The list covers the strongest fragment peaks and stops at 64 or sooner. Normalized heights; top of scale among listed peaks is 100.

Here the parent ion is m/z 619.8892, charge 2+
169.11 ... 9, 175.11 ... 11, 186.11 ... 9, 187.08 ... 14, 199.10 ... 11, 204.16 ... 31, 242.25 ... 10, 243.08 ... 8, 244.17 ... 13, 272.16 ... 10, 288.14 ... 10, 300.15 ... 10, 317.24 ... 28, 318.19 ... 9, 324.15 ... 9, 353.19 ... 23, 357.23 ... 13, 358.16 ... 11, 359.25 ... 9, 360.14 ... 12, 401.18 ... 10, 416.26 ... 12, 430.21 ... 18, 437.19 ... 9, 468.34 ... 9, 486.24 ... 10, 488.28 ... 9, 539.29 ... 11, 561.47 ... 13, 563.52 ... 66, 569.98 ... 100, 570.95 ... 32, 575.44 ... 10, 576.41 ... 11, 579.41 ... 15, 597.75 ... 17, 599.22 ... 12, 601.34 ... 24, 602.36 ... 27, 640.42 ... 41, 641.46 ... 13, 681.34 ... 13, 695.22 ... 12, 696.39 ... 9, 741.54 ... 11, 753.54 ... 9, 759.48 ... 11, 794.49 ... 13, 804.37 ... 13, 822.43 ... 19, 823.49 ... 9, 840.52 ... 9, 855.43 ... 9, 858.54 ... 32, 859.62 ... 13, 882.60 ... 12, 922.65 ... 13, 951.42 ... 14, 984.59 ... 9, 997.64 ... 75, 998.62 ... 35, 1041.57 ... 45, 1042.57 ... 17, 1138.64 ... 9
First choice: IKDELPILLGK
ID confidence: almost certain
Modifications: none
Error: -0.6 ppm
Backbone bonds with an ion: 8 of 10
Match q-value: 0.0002
Measured neutral mass: 1237.764 Da
Residues whose order the peaks leave open: P6-I7, G10-K11
Peak annotations:
186.11 → y2-H2O
187.08 → y2-NH3
204.16 → y2
242.25 → b2
300.15 → b5++ or y3-NH3
317.24 → y3
357.23 → b3
430.21 → y4
468.34 → b4-H2O
486.24 → b4
563.52 → y10++
640.42 → y6
641.46 → y6 isotope
753.54 → y7
882.60 → y8
922.65 → b8
997.64 → y9
998.62 → y9 isotope

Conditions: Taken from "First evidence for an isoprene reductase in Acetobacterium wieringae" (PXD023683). Sample details: organism: enrichment culture (Acetobacterium wieringae and Comamonas sp.); material: cells; medium: H2/bicarbonate minimal medium; treatment: no isoprene; time: 10 days. enzyme=trypsin. Mass spectrometer Orbitrap Fusion Lumos, fragmentation HCD. Fragment m/z values are accurate only to about 0.5.